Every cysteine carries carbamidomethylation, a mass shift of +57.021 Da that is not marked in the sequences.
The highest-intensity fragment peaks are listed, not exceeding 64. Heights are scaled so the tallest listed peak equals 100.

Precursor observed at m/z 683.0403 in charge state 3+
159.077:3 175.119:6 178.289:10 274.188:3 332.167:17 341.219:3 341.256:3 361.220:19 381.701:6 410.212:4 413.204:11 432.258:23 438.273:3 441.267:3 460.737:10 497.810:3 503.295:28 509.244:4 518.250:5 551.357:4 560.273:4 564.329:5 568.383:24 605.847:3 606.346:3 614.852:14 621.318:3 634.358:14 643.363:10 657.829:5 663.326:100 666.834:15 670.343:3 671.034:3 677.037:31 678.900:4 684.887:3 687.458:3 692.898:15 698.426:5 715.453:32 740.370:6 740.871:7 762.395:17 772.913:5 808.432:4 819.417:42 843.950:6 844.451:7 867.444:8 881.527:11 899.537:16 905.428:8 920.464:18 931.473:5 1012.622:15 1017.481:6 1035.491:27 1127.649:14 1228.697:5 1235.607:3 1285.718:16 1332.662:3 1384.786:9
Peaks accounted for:
175.119  y1
274.188  y2
361.220  y3
432.258  y4
503.295  y5
663.326  y6
332.167  y6++
762.395  y7
381.701  y7++
819.417  y8
410.212  y8++
920.464  y9
460.737  y9++
1035.491  y10
518.250  y10++
1235.607  y12
1332.662  y13
666.834  y13++
740.370  y14++
341.256  b3
568.383  b5
715.453  b6
899.537  b8
1012.622  b9
1127.649  b10
564.329  b10++
1228.697  b11
614.852  b11++
1285.718  b12
643.363  b12++
1384.786  b13
692.898  b13++
772.913  b14++
808.432  b15++
843.950  b16++
1017.481  y10-H2O
509.244  y10-H2O++
657.829  y13-H2O++
438.273  b4-NH3
551.357  b5-NH3
698.426  b6-NH3
881.527  b8-H2O
441.267  b8-H2O++
497.810  b9-H2O++
605.847  b11-H2O++
634.358  b12-H2O++
687.458  a6
677.037  parent-H2O+++
159.077  TG internal
341.219  LNI internal
413.204  PSID internal
606.346  b11-H2O++ isotope
740.871  y14++ isotope
844.451  b16++ isotope
Candidate: KVLNIFPSIDTGVCAASVR (secure, 99%)
Chemical formula: C90H151N25O27S
Bond coverage: 15 of 18
Taxon: Escherichia coli

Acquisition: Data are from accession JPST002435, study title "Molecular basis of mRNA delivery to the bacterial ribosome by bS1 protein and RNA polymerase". Sample from Escherichia coli. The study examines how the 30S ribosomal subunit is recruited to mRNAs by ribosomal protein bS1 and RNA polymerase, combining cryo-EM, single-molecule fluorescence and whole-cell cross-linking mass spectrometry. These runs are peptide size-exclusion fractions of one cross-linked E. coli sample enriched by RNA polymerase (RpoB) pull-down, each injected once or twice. Whole-cell cross-linking of E. coli, RpoB pull-down, digestion, peptide size-exclusion chromatography fractionation; LC-MS/MS on Orbitrap Fusion Lumos. Sample details: fraction: peptide SEC fraction 9. Cleavage enzyme: trypsin. Run on Orbitrap Fusion Lumos, fragmented with HCD.